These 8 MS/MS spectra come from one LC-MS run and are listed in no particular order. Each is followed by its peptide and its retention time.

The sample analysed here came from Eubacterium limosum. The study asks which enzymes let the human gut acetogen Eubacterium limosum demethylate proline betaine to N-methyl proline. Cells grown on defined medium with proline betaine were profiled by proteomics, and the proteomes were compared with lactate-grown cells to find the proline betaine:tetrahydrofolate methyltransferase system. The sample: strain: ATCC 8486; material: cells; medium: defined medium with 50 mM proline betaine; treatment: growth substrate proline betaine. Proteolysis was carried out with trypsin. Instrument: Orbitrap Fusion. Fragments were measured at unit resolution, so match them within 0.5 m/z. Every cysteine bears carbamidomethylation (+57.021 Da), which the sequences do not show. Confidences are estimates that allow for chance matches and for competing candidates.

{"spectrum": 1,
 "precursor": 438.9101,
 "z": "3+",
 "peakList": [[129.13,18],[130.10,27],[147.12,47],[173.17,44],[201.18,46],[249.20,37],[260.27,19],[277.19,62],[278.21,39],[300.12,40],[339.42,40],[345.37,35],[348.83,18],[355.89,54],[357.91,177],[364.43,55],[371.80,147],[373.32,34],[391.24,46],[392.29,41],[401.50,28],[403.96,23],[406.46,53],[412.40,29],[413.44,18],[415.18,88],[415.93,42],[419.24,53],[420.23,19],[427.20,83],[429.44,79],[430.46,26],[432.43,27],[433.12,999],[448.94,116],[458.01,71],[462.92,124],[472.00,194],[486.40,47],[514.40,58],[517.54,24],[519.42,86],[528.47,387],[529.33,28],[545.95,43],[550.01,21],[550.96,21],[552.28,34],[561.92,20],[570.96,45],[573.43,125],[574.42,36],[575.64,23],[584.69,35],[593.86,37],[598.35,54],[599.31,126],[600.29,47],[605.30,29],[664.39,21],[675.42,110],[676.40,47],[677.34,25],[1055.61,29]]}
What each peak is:
129.13	y1-H2O
147.12	y1
260.27	y2
355.89	y6++
371.80	b7++
373.32	y3
415.18	b8++
419.24	b4
420.23	b4 isotope
433.12	precursor-H2O+++
448.94	y8++
462.92	b9-H2O++
472.00	b9++
486.40	y4
517.54	y9++
519.42	b10-H2O++
528.47	b10++
545.95	y10++
573.43	y5
574.42	y5 isotope
605.30	b6
1055.61	b10
Proposed peptides:
- (-17.03)-QLGHGEHSILIK [high]
Retention time: 23.5 min

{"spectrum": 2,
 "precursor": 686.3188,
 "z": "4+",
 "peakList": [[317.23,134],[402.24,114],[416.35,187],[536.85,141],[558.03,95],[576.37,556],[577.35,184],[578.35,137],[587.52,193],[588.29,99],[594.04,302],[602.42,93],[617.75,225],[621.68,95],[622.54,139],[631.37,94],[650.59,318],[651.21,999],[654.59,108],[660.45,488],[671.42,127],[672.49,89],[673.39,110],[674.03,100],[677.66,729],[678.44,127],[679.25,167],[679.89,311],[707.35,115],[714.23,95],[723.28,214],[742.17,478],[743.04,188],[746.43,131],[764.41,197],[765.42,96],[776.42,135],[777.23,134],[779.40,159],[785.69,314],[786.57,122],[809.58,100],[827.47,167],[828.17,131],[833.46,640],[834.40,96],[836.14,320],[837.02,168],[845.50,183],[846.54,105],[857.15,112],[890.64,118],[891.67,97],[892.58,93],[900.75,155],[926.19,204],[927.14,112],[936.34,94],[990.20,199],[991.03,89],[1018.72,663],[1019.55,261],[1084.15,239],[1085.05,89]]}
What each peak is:
317.23	y3
416.35	y4
536.85	b9++
576.37	y5
577.35	y5 isotope
587.52	b10++
594.04	b16+++
650.59	b12-H2O++
660.45	b18+++
707.35	y6
742.17	y14++
746.43	y7-H2O
764.41	y7
765.42	y7 isotope
785.69	y15++
833.46	b23+++ or y23+++
836.14	y16++
890.64	b16++
900.75	y17++
926.19	b17++
936.34	y18++
990.20	b18++
1018.72	b19++
1084.15	b20++
Proposed peptides:
- MICHSQDAETSGILHVAQGMCVAAR [high]
Retention time: 28.0 min

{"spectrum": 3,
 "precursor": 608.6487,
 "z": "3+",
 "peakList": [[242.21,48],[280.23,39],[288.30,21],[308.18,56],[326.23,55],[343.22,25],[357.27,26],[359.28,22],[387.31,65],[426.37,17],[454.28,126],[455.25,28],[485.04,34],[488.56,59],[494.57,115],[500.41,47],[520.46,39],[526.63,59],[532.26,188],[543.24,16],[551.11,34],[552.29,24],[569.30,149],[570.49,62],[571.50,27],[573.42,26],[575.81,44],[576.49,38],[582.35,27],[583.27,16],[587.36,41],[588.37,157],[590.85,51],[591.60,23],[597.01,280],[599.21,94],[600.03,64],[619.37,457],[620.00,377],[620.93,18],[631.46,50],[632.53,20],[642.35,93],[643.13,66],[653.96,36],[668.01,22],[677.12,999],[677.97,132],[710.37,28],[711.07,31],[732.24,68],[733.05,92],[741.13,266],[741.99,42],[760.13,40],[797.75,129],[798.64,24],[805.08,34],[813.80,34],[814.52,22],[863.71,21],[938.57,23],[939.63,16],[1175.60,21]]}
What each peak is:
288.30	y2
326.23	b3-H2O
387.31	y3
454.28	b4-H2O
485.04	y8++
494.57	y13+++
500.41	y4
520.46	y9++
532.26	y14+++
569.30	b5-H2O
570.49	b5-H2O isotope
587.36	b5
588.37	b11-H2O++
597.01	b11++
619.37	y11++
631.46	y5
632.53	y5 isotope
677.12	y12++
741.13	y13++
797.75	y14++
Proposed peptides:
- ETLQDPTAHAEMLVIR [high]
Retention time: 28.1 min

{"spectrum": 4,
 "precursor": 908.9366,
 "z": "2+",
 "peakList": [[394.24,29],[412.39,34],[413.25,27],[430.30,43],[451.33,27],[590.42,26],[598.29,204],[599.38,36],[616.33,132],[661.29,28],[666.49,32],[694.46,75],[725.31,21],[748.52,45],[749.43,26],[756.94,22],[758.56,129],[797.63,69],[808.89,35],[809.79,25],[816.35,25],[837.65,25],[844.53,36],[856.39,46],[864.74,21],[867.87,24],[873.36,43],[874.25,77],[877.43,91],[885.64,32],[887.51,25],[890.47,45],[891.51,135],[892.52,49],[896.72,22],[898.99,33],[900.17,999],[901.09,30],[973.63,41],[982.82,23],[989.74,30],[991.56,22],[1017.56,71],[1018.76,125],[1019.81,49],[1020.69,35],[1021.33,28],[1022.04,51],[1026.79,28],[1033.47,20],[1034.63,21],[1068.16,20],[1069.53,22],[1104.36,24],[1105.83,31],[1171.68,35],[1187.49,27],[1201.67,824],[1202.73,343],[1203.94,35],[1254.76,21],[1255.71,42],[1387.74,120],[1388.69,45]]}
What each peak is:
430.30	b4
590.42	y5
598.29	b5-H2O
616.33	b5
661.29	y6
694.46	y12++
748.52	y7
749.43	y7 isotope
758.56	y13++
844.53	y15++
877.43	y8
900.17	precursor-H2O++
973.63	y9-NH3
1069.53	b9
1201.67	y11
1202.73	y11 isotope
1387.74	y12
1388.69	y12 isotope
Proposed peptides:
- EGDKWPNIESANVAMR [high]
Retention time: 27.1 min

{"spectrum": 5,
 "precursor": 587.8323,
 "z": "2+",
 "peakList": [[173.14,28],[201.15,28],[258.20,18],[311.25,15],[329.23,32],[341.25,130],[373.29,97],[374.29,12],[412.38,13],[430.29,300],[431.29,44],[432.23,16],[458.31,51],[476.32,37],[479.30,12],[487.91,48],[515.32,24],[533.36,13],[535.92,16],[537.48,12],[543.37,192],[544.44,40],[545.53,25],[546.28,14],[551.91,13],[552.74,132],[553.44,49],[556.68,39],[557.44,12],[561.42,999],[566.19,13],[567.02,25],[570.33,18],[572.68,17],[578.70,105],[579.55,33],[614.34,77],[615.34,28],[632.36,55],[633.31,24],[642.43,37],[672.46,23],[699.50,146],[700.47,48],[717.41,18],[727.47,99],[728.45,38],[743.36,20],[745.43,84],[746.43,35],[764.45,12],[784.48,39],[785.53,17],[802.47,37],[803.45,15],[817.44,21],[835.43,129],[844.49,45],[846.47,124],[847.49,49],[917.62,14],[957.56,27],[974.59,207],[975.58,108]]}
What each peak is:
173.14	a2
201.15	b2
329.23	b4
341.25	y7-H2O++
373.29	y3
374.29	y3 isotope
430.29	y4
431.29	y4 isotope
458.31	b5-H2O
476.32	b5
487.91	y10++
515.32	b6-H2O
543.37	y5
544.44	y5 isotope
578.70	precursor-H2O++
614.34	b7-H2O
615.34	b7-H2O isotope
632.36	b7
633.31	b7 isotope
642.43	y6
699.50	y7
700.47	y7 isotope
727.47	b8-H2O
745.43	b8
746.43	b8 isotope
784.48	b9-H2O
785.53	b9-H2O isotope
802.47	b9
803.45	b9 isotope
846.47	y8
847.49	y8 isotope
957.56	y10-NH3
974.59	y10
975.58	y10 isotope
Proposed peptides:
- TVGAFGVIGPTR [high]
Retention time: 27.4 min

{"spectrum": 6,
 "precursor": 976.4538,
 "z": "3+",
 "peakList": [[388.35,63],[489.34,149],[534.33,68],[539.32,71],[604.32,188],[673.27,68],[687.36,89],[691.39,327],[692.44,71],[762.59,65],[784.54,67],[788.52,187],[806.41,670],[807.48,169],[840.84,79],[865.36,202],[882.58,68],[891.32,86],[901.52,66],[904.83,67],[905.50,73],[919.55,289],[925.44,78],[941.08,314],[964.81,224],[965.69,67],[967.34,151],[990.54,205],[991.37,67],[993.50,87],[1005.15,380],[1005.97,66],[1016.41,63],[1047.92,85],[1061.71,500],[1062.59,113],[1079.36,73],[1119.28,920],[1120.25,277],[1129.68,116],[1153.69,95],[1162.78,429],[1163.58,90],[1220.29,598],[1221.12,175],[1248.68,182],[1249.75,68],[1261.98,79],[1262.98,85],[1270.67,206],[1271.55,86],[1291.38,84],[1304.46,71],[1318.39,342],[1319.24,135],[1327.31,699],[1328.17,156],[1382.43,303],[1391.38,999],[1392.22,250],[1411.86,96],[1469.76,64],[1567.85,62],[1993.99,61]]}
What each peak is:
388.35	y3
489.34	y4
604.32	y5
691.39	y6
692.44	y6 isotope
806.41	y7
807.48	y7 isotope
865.36	b8
901.52	y8-H2O
904.83	b16++
919.55	y8 or y16++
990.54	y9
991.37	y9 isotope
993.50	b9
1005.15	b18++
1061.71	b19++
1119.28	b20++
1153.69	b21-H2O++
1162.78	b21++
1220.29	b22++
1248.68	y11
1249.75	y11 isotope
1270.67	b23++
1291.38	y23++
1304.46	b12
1318.39	b24-H2O++ or y24-NH3++
1327.31	b24++
1382.43	b25-H2O++
1391.38	b25++
1411.86	y12
Proposed peptides:
- CDACGGMIKPDVVLYEEALDSDTIQK [high]
Retention time: 33.9 min

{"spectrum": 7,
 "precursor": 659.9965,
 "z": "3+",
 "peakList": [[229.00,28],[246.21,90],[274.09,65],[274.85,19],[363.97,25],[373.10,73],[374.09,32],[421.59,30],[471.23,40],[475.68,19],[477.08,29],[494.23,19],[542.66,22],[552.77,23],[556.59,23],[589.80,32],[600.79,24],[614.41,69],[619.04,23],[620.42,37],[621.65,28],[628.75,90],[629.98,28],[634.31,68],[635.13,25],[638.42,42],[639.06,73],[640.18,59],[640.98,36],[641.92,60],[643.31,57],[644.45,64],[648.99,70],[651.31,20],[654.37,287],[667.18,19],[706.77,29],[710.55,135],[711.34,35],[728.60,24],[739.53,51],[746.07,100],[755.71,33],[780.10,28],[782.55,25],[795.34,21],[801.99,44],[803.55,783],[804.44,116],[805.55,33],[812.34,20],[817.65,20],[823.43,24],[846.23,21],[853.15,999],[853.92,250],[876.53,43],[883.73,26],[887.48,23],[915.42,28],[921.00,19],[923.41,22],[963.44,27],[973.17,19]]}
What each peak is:
246.21	a2
274.09	b2
373.10	b3
628.75	y12++
643.31	y6
654.37	precursor-H2O+++
710.55	y13++
746.07	y14++
803.55	y15++
853.15	y16++
Proposed peptides:
- CLVDAYGDVVKDPAAWAK [high]
Retention time: 55.8 min

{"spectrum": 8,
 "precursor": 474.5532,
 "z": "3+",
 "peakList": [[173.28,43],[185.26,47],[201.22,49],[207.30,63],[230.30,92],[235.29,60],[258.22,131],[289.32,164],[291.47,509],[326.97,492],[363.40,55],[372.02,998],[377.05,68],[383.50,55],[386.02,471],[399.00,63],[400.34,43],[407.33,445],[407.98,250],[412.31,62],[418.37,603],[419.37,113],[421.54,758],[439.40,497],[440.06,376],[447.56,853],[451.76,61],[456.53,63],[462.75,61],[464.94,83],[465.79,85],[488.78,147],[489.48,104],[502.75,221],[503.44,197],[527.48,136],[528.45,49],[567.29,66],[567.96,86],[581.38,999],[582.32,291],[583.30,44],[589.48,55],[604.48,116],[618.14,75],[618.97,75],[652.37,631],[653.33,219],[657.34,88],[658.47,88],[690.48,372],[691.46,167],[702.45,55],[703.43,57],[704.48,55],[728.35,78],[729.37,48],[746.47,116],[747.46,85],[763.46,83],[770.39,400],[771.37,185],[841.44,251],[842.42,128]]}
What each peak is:
289.32	y2
291.47	y4++
326.97	y5++
383.50	y6++
386.02	b7++
400.34	y3-H2O
418.37	y3
419.37	y3 isotope
421.54	b8++
502.75	b9++
567.29	b10++
581.38	y4
582.32	y4 isotope
652.37	y5
653.33	y5 isotope
657.34	b6
770.39	b7
771.37	b7 isotope
841.44	b8
842.42	b8 isotope
Proposed peptides:
- ADGHEFIAYENR [high]
Retention time: 22.4 min